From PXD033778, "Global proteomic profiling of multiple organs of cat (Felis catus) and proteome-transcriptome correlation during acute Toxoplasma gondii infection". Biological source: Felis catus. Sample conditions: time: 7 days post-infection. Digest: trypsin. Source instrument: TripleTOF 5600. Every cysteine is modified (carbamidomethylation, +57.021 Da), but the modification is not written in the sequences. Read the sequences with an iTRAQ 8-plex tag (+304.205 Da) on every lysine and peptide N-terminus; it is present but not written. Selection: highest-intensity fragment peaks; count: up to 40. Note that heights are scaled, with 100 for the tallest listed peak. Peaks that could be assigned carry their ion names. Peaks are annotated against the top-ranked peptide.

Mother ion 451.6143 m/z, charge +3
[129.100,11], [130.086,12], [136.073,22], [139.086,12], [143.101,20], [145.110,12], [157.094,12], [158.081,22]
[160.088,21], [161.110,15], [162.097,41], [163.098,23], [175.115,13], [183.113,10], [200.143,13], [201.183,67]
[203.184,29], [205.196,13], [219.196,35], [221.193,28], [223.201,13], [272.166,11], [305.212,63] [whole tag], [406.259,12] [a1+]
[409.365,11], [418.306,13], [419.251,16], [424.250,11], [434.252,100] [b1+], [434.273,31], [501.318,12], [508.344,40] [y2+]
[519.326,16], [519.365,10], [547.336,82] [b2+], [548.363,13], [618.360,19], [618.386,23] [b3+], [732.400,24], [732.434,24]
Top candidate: ELANLGK (prob. 85%)
Modifications: only the fixed ones | Molecular formula: C46[13C]14H105N15[15N]2O17 | Error: -5.5 ppm | Explained intensity: 33% | Bond coverage: 4 of 6 | Protein match: Vitamin D-binding protein (GC, A0ABI7XRM3) | Protein positions: 31-37 | Taxon: Felis catus | Order taken from the database: N4-L5, G6-K7